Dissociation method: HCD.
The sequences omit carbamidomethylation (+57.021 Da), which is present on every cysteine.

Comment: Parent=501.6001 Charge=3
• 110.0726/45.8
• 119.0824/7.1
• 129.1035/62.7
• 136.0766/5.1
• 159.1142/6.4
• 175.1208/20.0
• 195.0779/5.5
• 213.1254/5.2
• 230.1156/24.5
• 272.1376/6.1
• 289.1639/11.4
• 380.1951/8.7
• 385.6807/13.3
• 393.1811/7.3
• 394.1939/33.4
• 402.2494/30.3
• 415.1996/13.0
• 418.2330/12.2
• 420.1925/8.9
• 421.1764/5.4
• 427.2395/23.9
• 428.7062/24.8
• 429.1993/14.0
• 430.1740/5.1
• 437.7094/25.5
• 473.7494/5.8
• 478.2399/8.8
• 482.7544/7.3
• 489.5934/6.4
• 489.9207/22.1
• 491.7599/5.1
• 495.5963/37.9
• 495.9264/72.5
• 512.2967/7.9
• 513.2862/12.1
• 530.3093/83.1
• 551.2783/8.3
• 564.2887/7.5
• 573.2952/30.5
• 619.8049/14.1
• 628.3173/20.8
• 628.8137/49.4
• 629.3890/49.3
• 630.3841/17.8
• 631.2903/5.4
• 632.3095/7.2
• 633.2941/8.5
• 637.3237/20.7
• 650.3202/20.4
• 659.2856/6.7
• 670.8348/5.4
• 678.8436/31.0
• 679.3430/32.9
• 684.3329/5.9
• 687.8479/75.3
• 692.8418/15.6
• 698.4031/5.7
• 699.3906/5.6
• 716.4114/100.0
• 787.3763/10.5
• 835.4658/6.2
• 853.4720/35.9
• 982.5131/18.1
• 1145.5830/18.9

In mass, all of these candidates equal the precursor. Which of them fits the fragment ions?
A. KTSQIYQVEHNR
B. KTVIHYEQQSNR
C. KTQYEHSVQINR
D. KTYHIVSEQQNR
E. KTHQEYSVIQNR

C, KTQYEHSVQINR.

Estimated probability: 0.99
Peaks accounted for:
mz,ion
716.4114,y6
530.3093,y4
687.8479,y11^2
495.9264,p-17^3
628.8137,y10-17^2
110.0726,imm H
495.5963,p-18^3
853.4720,y7
394.1939,b6^2
679.3430,y11-18^2+i
678.8436,y11-18^2
573.2952,y9^2
402.2494,y3
437.7094,b7^2
428.7062,b7-18^2
230.1156,internal TQ
427.2395,y7^2
628.3173,y10-18^2
637.3237,y10^2
650.3202,b5
175.1208,y1
1145.5830,y9
982.5131,y8
429.1993,b7-17^2
385.6807,b6-17^2
418.2330,y7-18^2
513.2862,y4-17
289.1639,y2
787.3763,b6
478.2399,b8-18^2
633.2941,b5-17
551.2783,b9^2
512.2967,y4-18
564.2887,y9-18^2
393.1811,internal TQY
482.7544,y8-18^2
632.3095,b5-18
835.4658,y7-18
272.1376,y2-17
698.4031,y6-18
699.3906,y6-17
421.1764,internal QYE
213.1254,b2-17
491.7599,y8^2
136.0766,imm Y
430.1740,internal YEH